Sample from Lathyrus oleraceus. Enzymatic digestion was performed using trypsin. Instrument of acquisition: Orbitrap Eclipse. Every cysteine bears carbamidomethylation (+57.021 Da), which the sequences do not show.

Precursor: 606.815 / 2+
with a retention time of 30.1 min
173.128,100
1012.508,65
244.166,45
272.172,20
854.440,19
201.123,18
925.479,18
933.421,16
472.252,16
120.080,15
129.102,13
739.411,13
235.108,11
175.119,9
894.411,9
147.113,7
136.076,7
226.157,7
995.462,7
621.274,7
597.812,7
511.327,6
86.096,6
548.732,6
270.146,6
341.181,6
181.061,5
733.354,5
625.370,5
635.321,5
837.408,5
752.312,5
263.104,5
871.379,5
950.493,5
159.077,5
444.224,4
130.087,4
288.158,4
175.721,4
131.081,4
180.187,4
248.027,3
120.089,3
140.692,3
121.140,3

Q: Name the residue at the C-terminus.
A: Lysine, K.

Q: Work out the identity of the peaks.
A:
m/z 173.128: a2
m/z 1012.508: y10
m/z 244.166: y2
m/z 854.440: y8
m/z 201.123: b2
m/z 925.479: y9
m/z 129.102: y1-H2O
m/z 739.411: y7
m/z 147.113: y1
m/z 226.157: y2-H2O
m/z 597.812: parent-H2O²⁺
m/z 511.327: y5
m/z 86.096: L/I immonium
m/z 270.146: b3-H2O
m/z 341.181: b4-H2O
m/z 625.370: y6
m/z 837.408: y8-NH3
m/z 159.077: internal-SA
m/z 130.087: y1-NH3
m/z 288.158: b3
m/z 131.081: internal-SA-CO

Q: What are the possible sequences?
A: SLSADNNGPIPK (99%)